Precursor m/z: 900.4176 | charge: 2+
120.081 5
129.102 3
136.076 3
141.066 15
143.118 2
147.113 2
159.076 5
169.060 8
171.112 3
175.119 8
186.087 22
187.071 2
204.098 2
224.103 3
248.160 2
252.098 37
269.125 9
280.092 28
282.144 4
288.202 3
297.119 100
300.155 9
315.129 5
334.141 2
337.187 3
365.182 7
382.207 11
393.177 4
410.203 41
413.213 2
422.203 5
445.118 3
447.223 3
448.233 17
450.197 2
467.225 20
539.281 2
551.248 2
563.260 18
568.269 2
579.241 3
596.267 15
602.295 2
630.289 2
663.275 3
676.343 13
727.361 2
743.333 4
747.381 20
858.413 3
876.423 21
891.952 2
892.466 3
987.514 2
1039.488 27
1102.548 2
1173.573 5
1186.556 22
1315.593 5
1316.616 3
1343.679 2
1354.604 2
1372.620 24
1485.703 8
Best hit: E[+57.0215]QLGEFYEALDC[+57.0215]LR - 85%
PTMs: carbamidomethylation on E1 and carbamidomethylation on C12
Calculated mass: 1798.8196 Da
Mass error: +0.6 ppm
From protein: Alpha-1-acid glycoprotein 1 (ORM1, P02763)
Position in protein: 154-167
Protein's organism: Homo sapiens
Stretches of unproven order: E1-Q2
Fragment matches: 175.119 = y1, 288.202 = y2, 448.233 = y3, 563.260 = y4, 676.343 = y5, 747.381 = y6, 876.423 = y7, 1039.488 = y8, 1186.556 = y9, 1315.593 = y10, 1372.620 = y11, 1485.703 = y12, 315.129 = b2, 858.413 = y7-H2O, 1354.604 = y11-H2O, 297.119 = b2-H2O, 410.203 = b3-H2O, 467.225 = b4-H2O, 596.267 = b5-H2O, 743.333 = b6-H2O, 159.076 = a1, 143.118 = internal LG-CO, 169.060 = internal GE-H2O, 171.112 = internal LG, 187.071 = internal GE, 282.144 = internal LGE-H2O, 300.155 = internal LGE, 334.141 = internal GEF, 447.223 = internal LGEF, 120.081 = immonium F, 136.076 = immonium Y

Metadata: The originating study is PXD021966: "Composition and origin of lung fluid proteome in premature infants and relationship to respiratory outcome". The sample is from Homo sapiens. Recorded for this sample: material: blood plasma; clinical group: intubated premature infant with lung injury. The proteins underwent trypsin digestion. Spectra were recorded on Q Exactive using HCD fragmentation.